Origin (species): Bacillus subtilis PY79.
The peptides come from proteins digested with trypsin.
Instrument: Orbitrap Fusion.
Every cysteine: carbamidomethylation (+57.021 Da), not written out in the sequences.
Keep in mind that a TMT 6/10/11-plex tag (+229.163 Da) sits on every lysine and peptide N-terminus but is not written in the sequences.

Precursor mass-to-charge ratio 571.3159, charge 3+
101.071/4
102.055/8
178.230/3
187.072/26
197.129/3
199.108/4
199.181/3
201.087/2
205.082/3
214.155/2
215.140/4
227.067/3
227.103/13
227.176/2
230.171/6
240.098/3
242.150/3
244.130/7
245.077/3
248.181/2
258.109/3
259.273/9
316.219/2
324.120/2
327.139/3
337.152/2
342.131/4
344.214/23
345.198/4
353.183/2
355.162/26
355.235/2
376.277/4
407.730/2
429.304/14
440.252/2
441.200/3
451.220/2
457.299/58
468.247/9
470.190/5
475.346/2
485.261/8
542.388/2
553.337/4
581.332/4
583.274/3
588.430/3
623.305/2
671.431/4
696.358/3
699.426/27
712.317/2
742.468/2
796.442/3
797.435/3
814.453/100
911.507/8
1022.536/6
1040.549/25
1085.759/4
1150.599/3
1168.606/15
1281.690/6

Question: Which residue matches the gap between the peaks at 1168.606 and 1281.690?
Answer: Peak-to-peak difference 113.084; matches leucine or isoleucine (L/I), residue mass 113.084.

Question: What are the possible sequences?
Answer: {"NLLEDPEQLLLEG": "high, 99%"}

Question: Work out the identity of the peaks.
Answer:
101.071  Q immonium
102.055  E immonium
187.072  y2-H2O
199.108  internal-PE-CO
199.181  internal-LL-CO
205.082  y2
214.155  internal-QL-CO
227.067  internal-ED-H2O
227.103  internal-PE
227.176  internal-LL
230.171  cleaved tag
240.098  internal-EQ-H2O
242.150  internal-QL
245.077  internal-ED
258.109  internal-EQ
316.219  a1
324.120  internal-EDP-H2O
337.152  internal-PEQ-H2O
342.131  internal-EDP
344.214  b1
355.162  internal-PEQ
355.235  internal-QLL
429.304  a2
457.299  b2
468.247  internal-PEQL
470.190  internal-DPEQ
542.388  a3
581.332  internal-PEQLL
671.431  a4
699.426  b4
796.442  b5-H2O
814.453  b5
911.507  b6
1022.536  b7-H2O
1040.549  b7
1150.599  b8-H2O
1168.606  b8
1281.690  b9

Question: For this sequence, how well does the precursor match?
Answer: Since the calculated m/z is 571.3154, the error works out to +0.9 ppm.

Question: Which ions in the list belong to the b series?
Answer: b1, b2, b4, b5, b6, b7, b8 and b9.

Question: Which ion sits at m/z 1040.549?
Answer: m/z 1040.549 = b7; the first 7 residues (NLLEDPE), charge 1+.

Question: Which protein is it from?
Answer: Dihydrolipoyllysine-residue succinyltransferase component of 2-oxoglutarate dehydrogenase complex (odhB, P16263), residues 405 to 417.